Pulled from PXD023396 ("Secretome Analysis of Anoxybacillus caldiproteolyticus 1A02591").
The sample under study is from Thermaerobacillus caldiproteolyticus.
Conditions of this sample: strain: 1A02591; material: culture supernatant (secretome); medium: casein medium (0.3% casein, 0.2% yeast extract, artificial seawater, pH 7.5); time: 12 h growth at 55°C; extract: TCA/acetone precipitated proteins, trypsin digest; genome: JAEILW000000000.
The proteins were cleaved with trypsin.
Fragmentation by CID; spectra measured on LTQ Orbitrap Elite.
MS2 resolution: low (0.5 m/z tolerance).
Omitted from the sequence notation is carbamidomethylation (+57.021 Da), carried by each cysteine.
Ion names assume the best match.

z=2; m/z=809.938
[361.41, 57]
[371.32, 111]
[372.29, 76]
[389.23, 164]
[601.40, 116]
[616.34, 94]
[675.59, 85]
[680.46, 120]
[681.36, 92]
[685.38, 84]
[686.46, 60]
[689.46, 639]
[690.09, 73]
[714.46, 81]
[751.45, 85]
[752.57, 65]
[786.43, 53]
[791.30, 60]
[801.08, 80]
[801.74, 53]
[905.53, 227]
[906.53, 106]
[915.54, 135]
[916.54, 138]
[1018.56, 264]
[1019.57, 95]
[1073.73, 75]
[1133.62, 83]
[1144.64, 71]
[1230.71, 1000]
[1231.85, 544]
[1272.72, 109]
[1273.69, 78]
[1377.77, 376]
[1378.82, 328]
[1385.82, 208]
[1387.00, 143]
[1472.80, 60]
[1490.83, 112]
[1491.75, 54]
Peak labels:
  675.59 y6+
  905.53 y8+
  1018.56 y9+
  1133.62 y10+
  1230.71 y11+
  1377.77 y12+
  689.46 y12++
  1490.83 y13+
  389.23 b3+
  601.40 b5+
  714.46 b6+
  1073.73 b9+
  1272.72 b11+
  1385.82 b12+
  786.43 y7-H2O+
  680.46 y12-H2O++
  371.32 b3-H2O+
  361.41 a3+
  916.54 a8+
  801.08 p-H2O++
  906.53 y8+ M+1
  1019.57 y9+ M+1
  1231.85 y11+ M+1
  1273.69 b11+ M+1
  1378.82 y12+ M+1
  1387.00 b12+ M+1
  1491.75 y13+ M+1
Top hit: KIFPDLTEEQAISK, probability 0.99
Mods: none
Elemental formula: C73H119N17O24
Matched intensity: 84%
Protein match: Aminopeptidase (HNR31_001884, A0A7W0C037)
Location: 155-168
Organism: Thermaerobacillus caldiproteolyticus
Precursor neutral mass: 1617.861 Da
Residues whose order the peaks leave open: T7-E8, Q10-A11, S13-K14